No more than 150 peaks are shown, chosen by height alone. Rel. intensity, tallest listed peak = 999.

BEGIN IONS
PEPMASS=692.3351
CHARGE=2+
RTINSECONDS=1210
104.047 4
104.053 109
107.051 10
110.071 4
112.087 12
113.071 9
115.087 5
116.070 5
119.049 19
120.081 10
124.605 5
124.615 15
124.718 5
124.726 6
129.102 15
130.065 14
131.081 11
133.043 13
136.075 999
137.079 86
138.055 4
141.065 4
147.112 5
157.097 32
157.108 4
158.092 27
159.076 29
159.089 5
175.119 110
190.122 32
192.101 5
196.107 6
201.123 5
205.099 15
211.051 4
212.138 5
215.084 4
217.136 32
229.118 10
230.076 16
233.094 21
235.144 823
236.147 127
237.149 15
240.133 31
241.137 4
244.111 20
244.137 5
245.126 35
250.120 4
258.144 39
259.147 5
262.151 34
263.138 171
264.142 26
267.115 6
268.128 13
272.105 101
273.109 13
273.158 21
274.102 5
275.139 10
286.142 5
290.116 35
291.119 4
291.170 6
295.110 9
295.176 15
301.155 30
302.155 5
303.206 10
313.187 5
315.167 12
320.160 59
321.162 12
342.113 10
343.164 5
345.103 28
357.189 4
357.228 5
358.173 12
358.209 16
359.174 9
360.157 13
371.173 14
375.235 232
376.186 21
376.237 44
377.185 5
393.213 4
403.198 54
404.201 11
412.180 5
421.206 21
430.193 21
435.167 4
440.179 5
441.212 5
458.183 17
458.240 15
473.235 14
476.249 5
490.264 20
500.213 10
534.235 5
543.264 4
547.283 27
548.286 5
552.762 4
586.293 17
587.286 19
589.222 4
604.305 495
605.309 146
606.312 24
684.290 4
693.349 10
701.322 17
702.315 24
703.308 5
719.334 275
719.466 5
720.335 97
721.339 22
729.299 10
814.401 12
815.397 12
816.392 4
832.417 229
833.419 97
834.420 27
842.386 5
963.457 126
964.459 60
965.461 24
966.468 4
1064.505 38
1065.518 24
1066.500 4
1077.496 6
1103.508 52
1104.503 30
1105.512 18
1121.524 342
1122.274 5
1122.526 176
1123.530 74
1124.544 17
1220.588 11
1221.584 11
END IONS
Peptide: YVGTMLDGGDLSR, 0.99
PTMs: none | Theoretical neutral mass: 1382.6500 Da | Mass error: +4.1 ppm | Intensity explained: 90% | Bonds covered: 12 of 12 | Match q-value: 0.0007 | Cleavage: one end was not made by the enzyme
Marked peaks:
m/z 175.12: y1
m/z 262.15: y2
m/z 375.24: y3
m/z 490.26: y4
m/z 547.28: y5
m/z 604.31: y6
m/z 719.33: y7
m/z 832.42: y8
m/z 963.46: y9
m/z 1064.51: y10
m/z 1121.52: y11
m/z 1220.59: y12
m/z 263.14: b2
m/z 320.16: b3
m/z 421.21: b4
m/z 157.11: y1-H2O
m/z 158.09: y1-NH3
m/z 244.14: y2-H2O
m/z 357.23: y3-H2O
m/z 358.21: y3-NH3
m/z 473.24: y4-NH3
m/z 586.29: y6-H2O
m/z 701.32: y7-H2O
m/z 814.40: y8-H2O
m/z 815.40: y8-NH3
m/z 1103.51: y11-H2O
m/z 245.13: b2-H2O
m/z 403.20: b4-H2O
m/z 534.24: b5-H2O
m/z 235.14: a2
m/z 393.21: a4
m/z 129.10: VG-CO internal
m/z 131.08: GT-CO internal
m/z 141.07: GT-H2O internal
m/z 157.10: VG internal
m/z 159.08: GT internal
m/z 201.12: LS internal
m/z 205.10: TM-CO internal
m/z 215.08: TM-H2O internal
m/z 229.12: LD internal
m/z 230.08: DGG internal
m/z 233.09: TM internal
m/z 240.13: VGT-H2O internal
m/z 258.14: VGT internal
m/z 272.11: GTM-H2O internal
m/z 286.14: LDG internal
m/z 290.12: GTM internal
m/z 343.16: LDGG internal
m/z 345.10: DGGD internal
m/z 360.16: MLD internal
m/z 104.05: immonium M
m/z 112.09: immonium R-NH3
m/z 136.08: immonium Y
m/z 137.08: immonium Y iso1
m/z 236.15: a2 iso1
m/z 237.15: a2 iso2
m/z 241.14: VGT-H2O internal iso1
m/z 259.15: VGT internal iso1
m/z 264.14: b2 iso1
m/z 273.11: GTM-H2O internal iso1
m/z 291.12: GTM internal iso1
m/z 321.16: b3 iso1
m/z 376.24: y3 iso1
m/z 404.20: b4-H2O iso1
m/z 548.29: y5 iso1
m/z 605.31: y6 iso1
m/z 606.31: y6 iso2
m/z 720.34: y7 iso1
m/z 721.34: y7 iso2
m/z 833.42: y8 iso1
m/z 834.42: y8 iso2
m/z 964.46: y9 iso1
m/z 965.46: y9 iso2
m/z 966.47: y9 iso3
m/z 1065.52: y10 iso1
m/z 1104.50: y11-H2O iso1
m/z 1105.51: y11-H2O iso2
m/z 1122.53: y11 iso1
m/z 1123.53: y11 iso2
m/z 1221.58: y12 iso1

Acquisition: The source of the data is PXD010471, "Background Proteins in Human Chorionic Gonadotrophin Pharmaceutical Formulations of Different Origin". Taxon: Homo sapiens. The digest was prepared with trypsin. The instrument in this experiment was Q Exactive; ions were fragmented by HCD.